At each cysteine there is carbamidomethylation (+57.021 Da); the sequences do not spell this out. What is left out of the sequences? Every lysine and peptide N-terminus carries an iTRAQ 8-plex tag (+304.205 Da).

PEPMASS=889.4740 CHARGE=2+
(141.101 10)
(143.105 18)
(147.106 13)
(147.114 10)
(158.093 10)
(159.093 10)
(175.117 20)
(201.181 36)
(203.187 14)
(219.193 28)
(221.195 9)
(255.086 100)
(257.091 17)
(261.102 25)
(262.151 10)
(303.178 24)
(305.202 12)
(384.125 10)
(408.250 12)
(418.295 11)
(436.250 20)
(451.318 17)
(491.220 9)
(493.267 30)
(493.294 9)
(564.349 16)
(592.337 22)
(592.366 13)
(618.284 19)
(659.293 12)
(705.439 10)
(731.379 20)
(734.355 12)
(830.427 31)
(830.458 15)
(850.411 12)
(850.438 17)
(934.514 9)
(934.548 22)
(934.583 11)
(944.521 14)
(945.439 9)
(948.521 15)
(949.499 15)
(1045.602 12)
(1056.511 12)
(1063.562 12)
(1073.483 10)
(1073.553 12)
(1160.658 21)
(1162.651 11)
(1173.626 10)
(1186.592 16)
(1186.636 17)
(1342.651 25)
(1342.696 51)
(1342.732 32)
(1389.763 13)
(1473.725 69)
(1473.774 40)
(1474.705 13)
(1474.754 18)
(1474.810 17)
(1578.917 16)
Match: MGVIQDVLGEEQR
Posterior probability: 0.99
Other possibilities: nothing close
Modifications: only the fixed ones
Chemical formula: C68[13C]7H128N21[15N]O25S
Monoisotopic mass: 1776.9347 Da
Error: -0.7 ppm
Backbone bonds with an ion: 10 of 12
Precursor neutral mass: 1776.933 Da
Peaks accounted for: y1-NH3 at 158.093, y1 at 175.117, y2 at 303.178, a1 at 408.250, b1 at 436.250, b2 at 493.267, a3 at 564.349, b3 at 592.337, y5 at 618.284, b4 at 705.439, y6 at 731.379, y7 at 830.427, y8 at 945.439, b6 at 948.521, y9-NH3 at 1056.511, b8 at 1160.658, y10 at 1186.592, y12 at 1342.696

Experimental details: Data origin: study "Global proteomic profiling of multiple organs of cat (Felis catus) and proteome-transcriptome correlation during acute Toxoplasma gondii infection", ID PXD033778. Source species: Felis catus. Recorded for this sample: time: 7 days post-infection. The protein sample was treated with trypsin for digestion. Instrument = TripleTOF 5600.